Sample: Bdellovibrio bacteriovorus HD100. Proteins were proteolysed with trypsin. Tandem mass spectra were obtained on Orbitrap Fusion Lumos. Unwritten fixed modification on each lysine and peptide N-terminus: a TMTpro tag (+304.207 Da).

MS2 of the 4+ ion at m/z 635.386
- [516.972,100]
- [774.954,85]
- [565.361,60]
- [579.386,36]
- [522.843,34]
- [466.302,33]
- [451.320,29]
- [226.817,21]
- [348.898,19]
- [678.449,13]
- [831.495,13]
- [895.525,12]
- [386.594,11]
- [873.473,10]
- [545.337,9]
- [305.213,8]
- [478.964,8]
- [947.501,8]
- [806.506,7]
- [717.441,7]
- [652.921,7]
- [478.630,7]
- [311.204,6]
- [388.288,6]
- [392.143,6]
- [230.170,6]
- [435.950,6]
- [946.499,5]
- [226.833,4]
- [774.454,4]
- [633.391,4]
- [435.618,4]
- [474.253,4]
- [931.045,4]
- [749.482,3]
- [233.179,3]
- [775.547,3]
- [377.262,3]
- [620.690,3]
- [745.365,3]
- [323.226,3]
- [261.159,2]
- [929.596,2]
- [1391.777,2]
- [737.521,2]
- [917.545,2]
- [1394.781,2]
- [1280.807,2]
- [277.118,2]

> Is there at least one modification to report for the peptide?
No modifications to list.

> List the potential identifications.
KGHLIFEDIAGAINK 0.99

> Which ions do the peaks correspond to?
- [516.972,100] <b(8)^3>
- [774.954,85] <b(8)^2>
- [565.361,60] <y(2)>
- [579.386,36] <b(5)^2>
- [522.843,34] <b(4)^2>
- [466.302,33] <b(3)^2>
- [451.320,29] <y(1)>
- [226.817,21] <unknown>
- [348.898,19] <b(4)^3>
- [678.449,13] <y(3)>
- [831.495,13] <b(9)^2>
- [895.525,12] <b(11)^2>
- [386.594,11] <b(5)^3>
- [873.473,10] <unknown>
- [545.337,9] <unknown>
- [305.213,8] <cleaved tag>
- [478.964,8] <b(7)^3 iso1>
- [947.501,8] <unknown>
- [806.506,7] <y(5)>
- [717.441,7] <b(7)^2>
- [652.921,7] <b(6)^2>
- [478.630,7] <b(7)^3>
- [311.204,6] <b(3)^3>
- [388.288,6] <unknown>
- [392.143,6] <internal FED>
- [230.170,6] <unknown>
- [435.950,6] <b(6)^3 iso1>
- [946.499,5] <unknown>
- [226.833,4] <unknown>
- [774.454,4] <unknown>
- [633.391,4] <unknown>
- [435.618,4] <b(6)^3>
- [474.253,4] <unknown>
- [931.045,4] <b(12)^2>
- [749.482,3] <y(4)>
- [233.179,3] <unknown>
- [775.547,3] <unknown>
- [377.262,3] <unknown>
- [620.690,3] <unknown>
- [745.365,3] <unknown>
- [323.226,3] <unknown>
- [261.159,2] <internal IF>
- [929.596,2] <unknown>
- [1391.777,2] <unknown>
- [737.521,2] <b(1)>
- [917.545,2] <unknown>
- [1394.781,2] <unknown>
- [1280.807,2] <unknown>
- [277.118,2] <internal FE>

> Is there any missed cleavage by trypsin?
The number of missed sites is 1: after K1.

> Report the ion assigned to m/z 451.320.
The ion y(1) accounts for m/z 451.320: the last residue (K), charge 1+.

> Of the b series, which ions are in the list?
b1, b3, b4, b5, b6, b7, b8, b9, b11 and b12.

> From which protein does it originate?
Translocation and assembly module TamB C-terminal domain-containing protein (Bd2494, Q6MKB2), residues 539 to 553.